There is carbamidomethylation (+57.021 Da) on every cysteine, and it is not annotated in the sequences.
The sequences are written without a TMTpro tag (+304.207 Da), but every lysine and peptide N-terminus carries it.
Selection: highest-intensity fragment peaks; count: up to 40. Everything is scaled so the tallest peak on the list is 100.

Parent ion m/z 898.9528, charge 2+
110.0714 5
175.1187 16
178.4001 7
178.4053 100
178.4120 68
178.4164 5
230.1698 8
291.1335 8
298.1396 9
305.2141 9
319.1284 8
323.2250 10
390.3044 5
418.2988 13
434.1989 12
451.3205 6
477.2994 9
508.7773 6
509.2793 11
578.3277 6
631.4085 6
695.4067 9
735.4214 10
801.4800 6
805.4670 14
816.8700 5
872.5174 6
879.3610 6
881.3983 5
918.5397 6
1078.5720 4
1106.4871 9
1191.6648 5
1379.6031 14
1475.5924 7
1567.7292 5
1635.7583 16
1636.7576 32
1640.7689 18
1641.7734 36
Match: LCLNICVGESGDR
Reliability: 99%
Mods: only the fixed ones | Backbone bonds with an ion: 7 of 12 | Species: Homo sapiens | Stretches of unproven order: N4-I5, V7-E9, S10-D12
Fragment assignments: 175.12 [y1], 434.20 [y4], 879.36 [y8], 1106.49 [y10], 1379.60 [y12], 418.30 [b1], 578.33 [b2], 918.54 [b5], 1078.57 [b6], 390.30 [a1], 305.21 [whole tag]

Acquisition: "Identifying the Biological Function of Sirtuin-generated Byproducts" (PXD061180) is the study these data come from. The biological material was derived from Homo sapiens. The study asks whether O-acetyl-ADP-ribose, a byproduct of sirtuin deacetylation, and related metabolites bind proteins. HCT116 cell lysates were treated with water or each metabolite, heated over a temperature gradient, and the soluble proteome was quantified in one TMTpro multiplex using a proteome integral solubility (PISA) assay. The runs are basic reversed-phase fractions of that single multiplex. Sample details: strain: HCT116; material: cell lysate; extract: soluble fraction after 48-58 °C heat gradient; multiplexed treatments: water control, O-acetyl-ADP-ribose, ADP-ribose, nicotinamide, NAD, AMP (1 mM each). The enzyme used for digestion was trypsin. The measurements used Orbitrap Fusion Lumos as the mass spectrometer and HCD for fragmentation.